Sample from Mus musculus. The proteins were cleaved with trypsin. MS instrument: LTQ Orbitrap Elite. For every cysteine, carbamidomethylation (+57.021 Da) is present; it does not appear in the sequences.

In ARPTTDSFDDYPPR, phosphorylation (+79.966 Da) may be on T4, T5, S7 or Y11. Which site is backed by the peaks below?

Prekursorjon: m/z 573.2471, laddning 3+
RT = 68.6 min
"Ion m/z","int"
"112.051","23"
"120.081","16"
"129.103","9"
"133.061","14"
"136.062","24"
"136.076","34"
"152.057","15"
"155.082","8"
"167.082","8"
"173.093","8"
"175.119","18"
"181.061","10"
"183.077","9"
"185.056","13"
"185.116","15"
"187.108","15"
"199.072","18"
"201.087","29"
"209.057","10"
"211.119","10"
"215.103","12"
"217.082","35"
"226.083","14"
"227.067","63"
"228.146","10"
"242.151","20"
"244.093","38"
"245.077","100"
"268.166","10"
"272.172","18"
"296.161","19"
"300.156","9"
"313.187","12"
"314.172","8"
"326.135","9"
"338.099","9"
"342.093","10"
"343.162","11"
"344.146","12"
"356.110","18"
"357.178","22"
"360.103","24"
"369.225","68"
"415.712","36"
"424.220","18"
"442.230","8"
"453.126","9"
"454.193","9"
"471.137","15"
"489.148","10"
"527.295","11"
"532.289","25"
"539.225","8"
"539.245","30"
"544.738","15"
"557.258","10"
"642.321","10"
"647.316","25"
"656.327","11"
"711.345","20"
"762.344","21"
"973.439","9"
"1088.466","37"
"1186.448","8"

The modification must be on S7, not on T5, to fit b5 at 527.295 and b6 at 642.321. b5 at 527.295 and b6 at 642.321: consistent with S7, not with T4. There is a fit between y4 at 532.289, y5 at 647.316 and y6 at 762.344 and S7, and none between y4 at 532.289, y5 at 647.316 and y6 at 762.344 and Y11. The site is S7: ARPTTDS[+79.9663]FDDYPPR.

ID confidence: confident, 99%
Peak labels:
369.225	y3
1088.466	b10-98
136.076	Y immonium
532.289	y4
647.316	y5
762.344	y6
711.345	b7-98
272.172	y2
175.119	y1
120.081	F immonium
185.116	y3(2+)
544.738	b10-98(2+)
527.295	b5
228.146	b2
211.119	b2-17
642.321	b6
300.156	internal PTT
973.439	b9-98
1186.448	b10